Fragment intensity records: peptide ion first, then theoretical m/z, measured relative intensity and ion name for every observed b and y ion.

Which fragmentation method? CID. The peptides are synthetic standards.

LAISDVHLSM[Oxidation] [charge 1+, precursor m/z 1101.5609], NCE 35
366.169,1.1 <y3+>
385.245,0.1 <b4+>
500.271,0.6 <b5+>
503.228,18.7 <y4+>
599.340,3.6 <b6+>
602.297,12.8 <y5+>
717.324,3.0 <y6+>
736.399,55.4 <b7+>
804.356,8.8 <y7+>
849.483,100.0 <b8+>
917.440,5.9 <y8+>
936.515,46.9 <b9+>
988.477,0.5 <y9+>

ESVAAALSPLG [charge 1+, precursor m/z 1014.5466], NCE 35
286.176,2.4 <y3+>
316.150,0.1 <b3+>
373.208,7.6 <y4+>
387.187,0.6 <b4+>
458.225,1.5 <b5+>
486.292,4.8 <y5+>
529.262,10.1 <b6+>
557.329,9.5 <y6+>
628.366,11.8 <y7+>
642.346,32.9 <b7+>
699.404,7.3 <y8+>
729.378,100.0 <b8+>
798.472,2.6 <y9+>
826.430,10.8 <b9+>
885.504,0.3 <y10+>
939.515,38.4 <b10+>

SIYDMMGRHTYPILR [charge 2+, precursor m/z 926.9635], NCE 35
288.203,1.1 <y2+>
364.187,0.3 <b3+>
401.287,0.7 <y3+>
450.259,0.7 <y7++>
479.214,2.1 <b4+>
498.340,11.0 <y4+>
528.309,0.7 <y8++>
546.242,0.6 <b9++>
556.820,2.0 <y9++>
596.766,1.2 <b10++>
610.254,1.3 <b5+>
622.340,2.5 <y10++>
661.403,9.9 <y5+>
678.297,2.8 <b11++>
687.860,100.0 <y11++>
726.824,3.3 <b12++>
741.295,2.9 <b6+>
745.374,6.1 <y12++>
762.451,11.3 <y6+>
783.366,6.9 <b13++>
798.316,1.6 <b7+>
826.905,2.3 <y13++>
839.908,2.9 <b14++>
883.447,5.9 <y14++>
899.510,32.2 <y7+>
954.417,10.9 <b8+>
1055.611,0.2 <y8+>
1091.476,3.2 <b9+>
1112.632,0.4 <y9+>
1192.524,2.0 <b10+>
1243.673,0.5 <y10+>
1355.587,12.5 <b11+>
1374.713,0.5 <y11+>
1452.640,0.3 <b12+>
1489.740,0.2 <y12+>
1565.724,1.3 <b13+>
1652.804,1.5 <y13+>
1678.808,10.5 <b14+>

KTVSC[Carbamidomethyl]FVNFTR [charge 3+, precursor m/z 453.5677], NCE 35
165.113,0.1 <b3++>
175.119,2.1 <y1+>
208.629,0.2 <b4++>
212.121,1.7 <y3++>
230.150,1.2 <b2+>
269.143,14.1 <y4++>
276.167,10.7 <y2+>
288.644,1.2 <b5++>
318.677,8.4 <y5++>
329.218,4.2 <b3+>
362.178,14.7 <b6++>
392.211,4.5 <y6++>
411.713,60.1 <b7++>
416.250,1.6 <b4+>
423.235,21.0 <y3+>
468.734,8.9 <b8++>
472.226,2.0 <y7++>
515.742,5.4 <y8++>
537.278,100.0 <y4+>
542.268,7.5 <b9++>
576.281,10.8 <b5+>
592.792,1.1 <b10++>
615.800,1.3 <y10++>
636.346,12.1 <y5+>
723.349,29.2 <b6+>
783.415,2.7 <y6+>
822.418,7.9 <b7+>
936.461,1.3 <b8+>
1030.477,0.1 <y8+>

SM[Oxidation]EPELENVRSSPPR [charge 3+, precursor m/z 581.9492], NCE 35
175.119,0.1 <y1+>
185.116,0.6 <y3++>
228.632,0.2 <y4++>
235.075,15.0 <b2+>
272.148,0.5 <y5++>
272.172,0.5 <y2+>
350.198,1.7 <y6++>
364.117,18.4 <b3+>
369.224,1.0 <y3+>
399.733,0.9 <y7++>
456.257,0.8 <y4+>
456.754,4.8 <y8++>
461.170,3.3 <b4+>
521.275,5.6 <y9++>
543.289,4.0 <y5+>
577.817,0.7 <y10++>
590.213,0.5 <b5+>
601.280,0.6 <b10++>
642.339,3.1 <y11++>
644.796,0.7 <b11++>
688.312,1.4 <b12++>
690.865,72.7 <y12++>
699.390,0.2 <y6+>
703.297,1.5 <b6+>
736.838,0.3 <b13++>
755.386,100.0 <y13++>
785.364,0.4 <b14++>
798.458,0.8 <y7+>
832.339,0.9 <b7+>
912.501,0.6 <y8+>
946.382,0.1 <b8+>
1041.544,0.1 <y9+>
1045.451,0.1 <b9+>

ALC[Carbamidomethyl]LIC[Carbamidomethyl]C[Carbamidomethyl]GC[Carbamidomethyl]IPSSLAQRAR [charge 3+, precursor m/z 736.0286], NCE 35
246.156,1.4 <y2+>
301.180,0.4 <y5++>
345.159,7.8 <b3+>
401.238,1.6 <y7++>
402.257,0.4 <y3+>
458.243,9.6 <b4+>
493.281,10.1 <y9++>
530.316,1.1 <y4+>
571.327,17.6 <b5+>
601.353,6.0 <y5+>
658.349,17.2 <y12++>
714.437,25.2 <y6+>
801.469,3.1 <y7+>
818.379,100.0 <y14++>
874.921,61.4 <y15++>
888.501,5.8 <y8+>
891.389,7.8 <b7+>
931.463,39.3 <y16++>
948.410,4.1 <b8+>
980.965,6.0 <b17++>
985.554,2.9 <y9+>
1011.479,33.0 <y17++>
1016.483,25.2 <b18++>
1068.021,1.2 <y18++>
1098.638,0.9 <y10+>
1108.441,1.7 <b9+>
1221.525,2.3 <b10+>
1315.690,0.5 <y12+>
1318.578,0.1 <b11+>
1405.609,0.1 <b12+>
1492.641,0.2 <b13+>
1605.726,0.4 <b14+>

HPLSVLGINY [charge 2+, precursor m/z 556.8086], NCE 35
182.081,8.7 <y1+>
235.119,2.7 <b2+>
296.124,54.4 <y2+>
324.197,0.2 <b6++>
348.203,1.2 <b3+>
352.708,2.9 <b7++>
409.208,29.8 <y3+>
409.250,29.8 <b8++>
435.235,1.7 <b4+>
466.272,36.7 <b9++>
534.303,21.0 <b5+>
579.314,10.8 <y5+>
647.388,23.1 <b6+>
678.382,1.3 <y6+>
704.409,20.1 <b7+>
765.414,1.1 <y7+>
817.493,100.0 <b8+>
878.498,0.8 <y8+>
931.536,28.5 <b9+>
975.551,0.1 <y9+>

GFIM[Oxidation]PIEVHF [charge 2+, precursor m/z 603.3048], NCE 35
205.097,4.4 <b2+>
303.145,4.5 <y2+>
318.181,18.6 <b3+>
322.674,0.1 <y5++>
371.200,0.4 <y6++>
402.214,5.7 <y3+>
444.718,20.8 <y7++>
465.217,53.1 <b4+>
501.260,56.9 <y8++>
520.765,6.1 <b9++>
531.256,10.5 <y4+>
562.269,1.3 <b5+>
574.794,1.8 <y9++>
644.340,1.5 <y5+>
675.353,8.5 <b6+>
741.393,100.0 <y6+>
804.396,4.2 <b7+>
888.428,30.0 <y7+>
903.464,3.6 <b8+>
1001.512,3.2 <y8+>
1040.523,0.5 <b9+>

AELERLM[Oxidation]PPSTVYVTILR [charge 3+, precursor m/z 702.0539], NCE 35
201.087,0.8 <b2+>
201.147,0.8 <y3++>
288.203,1.4 <y2+>
300.161,1.0 <b5++>
301.205,0.8 <y5++>
314.171,0.9 <b3+>
382.737,0.9 <y6++>
401.287,3.1 <y3+>
430.221,8.3 <b7++>
432.271,1.2 <y7++>
443.214,1.9 <b4+>
478.747,1.7 <b8++>
502.335,8.0 <y4+>
526.311,1.0 <y9++>
527.273,3.8 <b9++>
570.790,3.4 <b10++>
574.837,3.3 <y10++>
599.315,3.6 <b5+>
601.403,12.4 <y5+>
621.313,5.4 <b11++>
623.364,100.0 <y11++>
670.848,20.6 <b12++>
696.881,1.3 <y12++>
712.399,3.1 <b6+>
752.379,10.6 <b13++>
753.423,4.1 <y13++>
764.466,24.4 <y6+>
801.913,10.3 <b14++>
831.474,5.5 <y14++>
859.434,46.5 <b7+>
863.535,5.0 <y7+>
908.979,2.4 <b16++>
956.487,2.0 <b8+>
964.583,13.9 <y8+>
965.521,21.8 <b17++>
1017.059,2.3 <y17++>
1051.615,0.9 <y9+>
1053.540,0.4 <b9+>
1140.572,0.5 <b10+>
1148.667,1.6 <y10+>
1241.620,0.9 <b11+>
1245.720,5.3 <y11+>
1340.688,1.1 <b12+>

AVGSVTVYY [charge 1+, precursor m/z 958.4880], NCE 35
315.166,2.6 <b4+>
345.145,14.9 <y2+>
414.235,8.0 <b5+>
444.213,9.9 <y3+>
515.282,24.8 <b6+>
545.261,15.4 <y4+>
614.351,100.0 <b7+>
644.329,4.3 <y5+>
731.361,12.8 <y6+>
777.414,92.8 <b8+>
788.383,9.6 <y7+>
887.451,0.7 <y8+>

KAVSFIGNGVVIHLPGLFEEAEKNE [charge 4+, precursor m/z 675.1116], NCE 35
200.139,0.1 <b2+>
260.124,0.4 <y4++>
262.103,2.0 <y2+>
267.158,0.1 <b5++>
295.643,0.6 <y5++>
299.208,0.5 <b3+>
323.700,0.1 <b6++>
352.211,0.4 <b7++>
360.164,0.8 <y6++>
386.240,0.4 <b4+>
390.198,3.4 <y3+>
409.232,0.4 <b8++>
424.685,2.1 <y7++>
437.743,2.9 <b9++>
441.591,0.7 <b13+++>
479.286,2.1 <b14+++>
487.277,5.1 <b10++>
498.219,3.5 <y8++>
511.636,0.9 <b15+++>
519.241,10.0 <y4+>
530.644,0.6 <b16+++>
533.308,1.4 <b5+>
536.811,3.3 <b11++>
542.611,2.4 <y14+++>
568.338,1.6 <b17+++>
575.633,1.3 <y15+++>
583.272,2.0 <y10++>
590.278,10.4 <y5+>
593.353,2.5 <b12++>
608.656,2.3 <y16+++>
617.361,5.0 <b18+++>
631.799,2.2 <y11++>
646.392,3.7 <b6+>
660.375,5.7 <b19+++>
661.883,5.7 <b13++>
665.678,2.4 <y18+++>
684.685,2.6 <y19+++>
688.341,0.9 <y12++>
703.389,7.8 <b20+++>
703.414,7.8 <b7+>
718.425,9.1 <b14++>
719.321,10.5 <y6+>
722.379,0.9 <y20+++>
766.951,2.3 <b15++>
770.083,2.6 <b22+++>
771.402,1.0 <y21+++>
795.462,9.9 <b16++>
800.413,0.7 <y22+++>
812.781,21.2 <b23+++>
813.412,21.2 <y14++>
817.457,2.8 <b8+>
833.436,2.1 <y23+++>
848.363,4.2 <y7+>
850.795,88.2 <b24+++>
852.004,100.0 <b17++>
857.115,3.0 <y24+++>
862.946,8.2 <y15++>
874.478,4.8 <b9+>
912.481,1.3 <y16++>
925.538,30.4 <b18++>
973.547,2.9 <b10+>
990.059,16.3 <b19++>
995.432,0.8 <y8+>
998.013,0.7 <y18++>
1054.581,2.8 <b20++>
1072.615,0.8 <b11+>
1090.099,1.4 <b21++>
1108.516,0.2 <y9+>
1154.620,13.4 <b22++>
1156.600,2.9 <y21++>
1165.537,0.2 <y10+>
1185.699,0.2 <b12+>
1218.668,0.9 <b23++>
1249.650,0.1 <y23++>
1262.590,0.1 <y11+>
1322.758,0.1 <b13+>
1375.674,0.1 <y12+>
1435.842,0.1 <b14+>
1703.000,0.1 <b17+>

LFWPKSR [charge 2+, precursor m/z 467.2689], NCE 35
175.119,5.5 <y1+>
244.153,1.2 <y4++>
261.160,17.5 <b2+>
262.151,6.2 <y2+>
336.697,0.7 <b5++>
337.193,95.8 <y5++>
380.213,0.9 <b6++>
390.246,8.3 <y3+>
410.727,19.6 <y6++>
447.239,16.7 <b3+>
487.299,100.0 <y4+>
544.292,3.6 <b4+>
672.387,1.1 <b5+>
673.378,54.2 <y5+>
759.419,3.6 <b6+>
820.446,3.2 <y6+>

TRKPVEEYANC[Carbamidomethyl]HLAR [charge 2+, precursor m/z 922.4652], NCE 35
258.156,1.2 <b2+>
359.240,2.9 <y3+>
386.251,13.6 <b3+>
421.208,0.1 <y7++>
483.304,1.5 <b4+>
496.299,10.3 <y4+>
502.740,0.4 <y8++>
537.783,1.0 <b9++>
567.261,0.8 <y9++>
582.372,7.5 <b5+>
594.804,1.6 <b10++>
631.783,1.3 <y10++>
656.330,13.6 <y5+>
674.819,2.2 <b11++>
681.317,0.9 <y11++>
711.415,63.1 <b6+>
729.843,33.1 <y12++>
743.349,31.3 <b12++>
770.373,14.2 <y6+>
793.891,27.9 <y13++>
799.891,49.8 <b13++>
835.409,39.5 <b14++>
840.457,42.6 <b7+>
841.410,30.8 <y7+>
871.941,14.0 <y14++>
1003.521,7.5 <b8+>
1004.473,72.6 <y8+>
1074.558,9.5 <b9+>
1133.516,91.5 <y9+>
1188.601,16.5 <b10+>
1262.558,23.8 <y10+>
1348.631,4.5 <b11+>
1361.627,6.5 <y11+>
1458.679,100.0 <y12+>
1485.690,5.4 <b12+>
1586.774,47.5 <y13+>
1598.774,3.9 <b13+>
1669.812,25.9 <b14+>